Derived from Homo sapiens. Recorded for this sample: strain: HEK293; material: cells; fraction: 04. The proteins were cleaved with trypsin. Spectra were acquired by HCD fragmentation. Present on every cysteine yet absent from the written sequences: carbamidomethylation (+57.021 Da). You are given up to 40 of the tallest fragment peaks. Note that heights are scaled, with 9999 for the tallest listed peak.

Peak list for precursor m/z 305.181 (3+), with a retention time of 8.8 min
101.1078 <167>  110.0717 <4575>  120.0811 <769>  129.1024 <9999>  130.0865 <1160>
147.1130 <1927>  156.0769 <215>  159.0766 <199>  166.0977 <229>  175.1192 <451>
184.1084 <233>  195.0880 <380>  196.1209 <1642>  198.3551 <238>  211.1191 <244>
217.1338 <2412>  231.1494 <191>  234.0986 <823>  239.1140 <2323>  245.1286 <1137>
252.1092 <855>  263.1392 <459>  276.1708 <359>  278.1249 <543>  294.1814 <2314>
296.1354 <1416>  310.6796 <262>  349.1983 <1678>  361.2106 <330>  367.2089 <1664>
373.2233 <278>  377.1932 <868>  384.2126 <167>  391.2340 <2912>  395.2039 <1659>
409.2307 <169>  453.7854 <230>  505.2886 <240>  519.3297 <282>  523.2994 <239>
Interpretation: HTGVKPFK
Probability: 99%
Next best: nothing close
Elemental formula: C43H68N12O10 | Monoisotopic mass: 912.5181 Da | Protein: Krueppel-like factor 12 (KLF12, Q9Y4X4) | Protein positions: 371-378 | Protein's organism: Homo sapiens | Measured neutral mass: 912.521 Da | Order not fixed by the main ion series: H1-T2
Matched peaks:
147.1130,y(1)
294.1814,y(2)
391.2340,y(3)
196.1209,y(3)(2+)
519.3297,y(4)
239.1140,b(2)
296.1354,b(3)
395.2039,b(4)
523.2994,b(5)
310.6796,b(6)(2+)
384.2126,b(7)(2+)
129.1024,y(1)-18
130.0865,y(1)-17
276.1708,y(2)-18
373.2233,y(3)-18
278.1249,b(3)-18
377.1932,b(4)-18
505.2886,b(5)-18
211.1191,a(2)
367.2089,a(4)
159.0766,internal TG
217.1338,internal PF-28
245.1286,internal PF
101.1078,imm(K)
110.0717,imm(H)
120.0811,imm(F)